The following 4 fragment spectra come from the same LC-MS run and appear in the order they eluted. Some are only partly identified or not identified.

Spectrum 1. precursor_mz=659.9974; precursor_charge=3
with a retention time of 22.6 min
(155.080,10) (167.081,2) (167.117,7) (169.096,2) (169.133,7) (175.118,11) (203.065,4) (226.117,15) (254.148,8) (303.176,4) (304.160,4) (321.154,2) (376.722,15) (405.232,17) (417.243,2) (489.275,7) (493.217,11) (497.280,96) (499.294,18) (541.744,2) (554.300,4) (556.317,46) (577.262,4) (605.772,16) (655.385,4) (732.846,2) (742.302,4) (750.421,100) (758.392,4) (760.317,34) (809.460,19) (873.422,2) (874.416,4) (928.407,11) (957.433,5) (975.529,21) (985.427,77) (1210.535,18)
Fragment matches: 175.118 is y1, 303.176 is y3, 499.294 is y5, 556.317 is y6, 655.385 is y7, 497.280 is y11++, 760.317 is b8, 928.407 is b10, 985.427 is b11, 493.217 is b11++, 541.744 is b12++, 577.262 is b13++, 1210.535 is b14, 605.772 is b14++, 742.302 is b8-H2O, 957.433 is a11, 155.080 is internal-GP, 169.096 is internal-PA, 226.117 is internal-GPA, 254.148 is internal-VGP
Possible sequences: {"SGDRGETGPAGPAGP[+15.9949]VGPVGAR": "low", "SGDRGETGPAGP[+15.9949]AGPVGPVGAR": "very low"}
These differ only in where the modification sits.

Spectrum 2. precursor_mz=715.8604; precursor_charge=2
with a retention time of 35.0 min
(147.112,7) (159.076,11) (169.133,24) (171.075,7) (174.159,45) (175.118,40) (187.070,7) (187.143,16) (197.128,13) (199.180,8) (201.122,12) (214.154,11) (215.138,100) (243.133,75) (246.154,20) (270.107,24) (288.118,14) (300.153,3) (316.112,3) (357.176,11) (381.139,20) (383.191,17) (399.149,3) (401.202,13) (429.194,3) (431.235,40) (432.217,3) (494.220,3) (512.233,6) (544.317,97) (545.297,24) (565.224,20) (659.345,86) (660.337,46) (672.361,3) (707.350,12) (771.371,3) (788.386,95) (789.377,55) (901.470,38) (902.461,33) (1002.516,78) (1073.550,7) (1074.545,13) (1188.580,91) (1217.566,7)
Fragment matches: 175.118 is y1, 246.154 is y2, 431.235 is y4, 544.317 is y5, 659.345 is y6, 788.386 is y7, 901.470 is y8, 1002.516 is y9, 1073.550 is y10, 1188.580 is y11, 243.133 is b2, 429.194 is b4, 512.233 is b5-H2O, 215.138 is a2, 401.202 is a4, 159.076 is internal-N[+0.9840]A-CO, 187.070 is internal-N[+0.9840]A, 270.107 is internal-N[+0.9840]AT-H2O, 288.118 is internal-N[+0.9840]AT, 316.112 is internal-EN[+0.9840]A
Possible sequences: {"LEN[+0.9840]ATIEDLGQAR": "low"}

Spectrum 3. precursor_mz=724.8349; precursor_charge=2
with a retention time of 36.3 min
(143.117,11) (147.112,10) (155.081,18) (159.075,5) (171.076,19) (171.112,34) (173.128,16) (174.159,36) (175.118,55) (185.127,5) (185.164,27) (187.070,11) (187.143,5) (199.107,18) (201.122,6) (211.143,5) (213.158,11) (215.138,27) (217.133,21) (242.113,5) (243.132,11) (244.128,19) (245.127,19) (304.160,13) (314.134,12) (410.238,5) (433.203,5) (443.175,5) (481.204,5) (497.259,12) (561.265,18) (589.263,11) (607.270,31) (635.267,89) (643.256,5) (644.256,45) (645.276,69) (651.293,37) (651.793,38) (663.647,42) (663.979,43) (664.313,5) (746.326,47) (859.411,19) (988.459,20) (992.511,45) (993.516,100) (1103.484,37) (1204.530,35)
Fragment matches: 175.118 is y1, 304.160 is y2, 433.203 is y3, 645.276 is y5, 746.326 is y6, 859.411 is y7, 988.459 is y8, 1103.484 is y9, 1204.530 is y10, 651.293 is y11++, 245.127 is b2, 217.133 is a2, 314.134 is internal-PTD, 443.175 is internal-PTDQ[+0.9840], 651.793 is y11++ 13C
Possible sequences: {"FPTDQ[+0.9840]LTPDQ[+0.9840]ER": "very high"}
Molecular formula: C62H93N15O25 | Matched intensity: 36%

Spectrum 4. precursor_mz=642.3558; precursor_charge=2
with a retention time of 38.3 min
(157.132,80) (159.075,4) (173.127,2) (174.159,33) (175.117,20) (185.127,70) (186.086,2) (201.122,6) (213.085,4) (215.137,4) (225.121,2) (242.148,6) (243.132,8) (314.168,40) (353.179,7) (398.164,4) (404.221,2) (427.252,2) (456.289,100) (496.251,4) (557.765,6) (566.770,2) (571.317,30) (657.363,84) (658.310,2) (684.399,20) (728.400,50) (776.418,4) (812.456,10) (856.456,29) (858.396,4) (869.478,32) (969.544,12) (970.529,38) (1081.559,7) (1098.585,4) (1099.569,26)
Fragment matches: 175.117 is y1, 404.221 is y3, 657.363 is y6, 728.400 is y7, 856.456 is y8, 969.544 is y9, 1098.585 is y10, 185.127 is b2, 314.168 is b3, 427.252 is b4, 1081.559 is y10-NH3, 157.132 is a2, 173.127 is internal-VT-CO, 201.122 is internal-VT, 215.137 is internal-LE-CO, 225.121 is internal-LE-H2O, 242.148 is internal-LQ, 243.132 is internal-LE
Possible sequences: {"ALELQAPGVTQR at M+1": "low", "ALELQ[+0.9840]APGVTQR": "very low"}
Either deamidation, or the instrument picked a heavier isotope.

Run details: Sample details: extract: SP3 protein extraction, tryptic peptides. Protease: trypsin. The measurements were made on Q Exactive.